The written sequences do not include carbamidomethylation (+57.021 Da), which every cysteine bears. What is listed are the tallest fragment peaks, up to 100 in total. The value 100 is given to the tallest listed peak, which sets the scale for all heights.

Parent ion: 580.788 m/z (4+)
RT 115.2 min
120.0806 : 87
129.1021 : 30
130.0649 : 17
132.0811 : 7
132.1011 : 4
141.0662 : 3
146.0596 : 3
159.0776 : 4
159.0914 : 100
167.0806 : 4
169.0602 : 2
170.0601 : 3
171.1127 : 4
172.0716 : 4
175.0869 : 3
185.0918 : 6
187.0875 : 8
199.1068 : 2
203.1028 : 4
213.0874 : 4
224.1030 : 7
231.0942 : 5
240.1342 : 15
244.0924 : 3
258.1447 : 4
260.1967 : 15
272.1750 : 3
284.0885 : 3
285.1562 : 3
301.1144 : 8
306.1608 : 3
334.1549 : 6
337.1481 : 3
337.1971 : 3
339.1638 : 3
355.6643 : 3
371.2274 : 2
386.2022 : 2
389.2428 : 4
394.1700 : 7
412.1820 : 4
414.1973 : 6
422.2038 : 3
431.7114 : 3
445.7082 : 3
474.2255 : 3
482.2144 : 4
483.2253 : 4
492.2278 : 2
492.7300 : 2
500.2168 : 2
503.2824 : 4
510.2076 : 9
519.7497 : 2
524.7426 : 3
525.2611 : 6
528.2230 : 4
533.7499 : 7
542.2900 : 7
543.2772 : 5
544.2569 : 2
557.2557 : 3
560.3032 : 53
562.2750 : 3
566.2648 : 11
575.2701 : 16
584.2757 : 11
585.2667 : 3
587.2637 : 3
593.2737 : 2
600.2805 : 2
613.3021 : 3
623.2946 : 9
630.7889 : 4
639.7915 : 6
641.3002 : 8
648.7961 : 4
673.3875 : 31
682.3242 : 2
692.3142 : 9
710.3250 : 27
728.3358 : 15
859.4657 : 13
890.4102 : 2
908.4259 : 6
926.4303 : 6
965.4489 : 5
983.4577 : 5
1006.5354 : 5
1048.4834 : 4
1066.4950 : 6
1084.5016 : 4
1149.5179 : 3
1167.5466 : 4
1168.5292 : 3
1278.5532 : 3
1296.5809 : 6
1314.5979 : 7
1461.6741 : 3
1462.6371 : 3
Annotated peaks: 132.1011 y1; 260.1967 y2; 389.2428 y3; 503.2824 y4; 560.3032 y5; 673.3875 y6; 337.1971 y6 2+; 859.4657 y7; 1006.5354 y8; 528.2230 b5; 641.3002 b6; 728.3358 b7; 926.4303 b9; 983.4577 b10; 492.2278 b10 2+; 1084.5016 b11; 593.2737 b12 2+; 1314.5979 b13; 1461.6741 b14; 371.2274 y3-H2O; 542.2900 y5-H2O; 543.2772 y5-NH3; 169.0602 b2-H2O; 510.2076 b5-H2O; 623.2946 b6-H2O; 710.3250 b7-H2O; 355.6643 b7-H2O 2+; 908.4259 b9-H2O; 965.4489 b10-H2O; 483.2253 b10-H2O 2+; 1066.4950 b11-H2O; 533.7499 b11-H2O 2+; 1167.5466 b12-H2O; 584.2757 b12-H2O 2+; 1296.5809 b13-H2O; 648.7961 b13-H2O 2+; 159.0776 a2; 167.0806 int SP-H2O; 171.1127 int LG; 172.0716 int GN; 185.0918 int SP; 199.1068 int PT; 203.1028 int TT; 240.1342 int EK-H2O; 244.0924 int NE; 258.1447 int EK; 285.1562 int LGN; 301.1144 int GNE; 306.1608 int FW-CO; 334.1549 int FW; 414.1973 int LGNE; 587.2637 int PTGTTE; 120.0806 imm. F; 159.0914 imm. W; 492.7300 b10 2+ 13C
Potential peptides:
1) EGFGHLSPTGTTEFWLGNEKI (very high)
Mods: none | Theoretical neutral mass: 2319.1172 Da | Backbone bonds with an ion: 15 of 20 | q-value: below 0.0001 | Protein's organism: Homo sapiens | Peptide ends: one end was not made by the enzyme | Order not fixed by the main ion series: E1-H5, P8-T9

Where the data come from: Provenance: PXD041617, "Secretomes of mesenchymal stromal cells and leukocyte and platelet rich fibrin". Derived from Homo sapiens. Protease: trypsin. Instrument: LTQ Orbitrap Elite, HCD.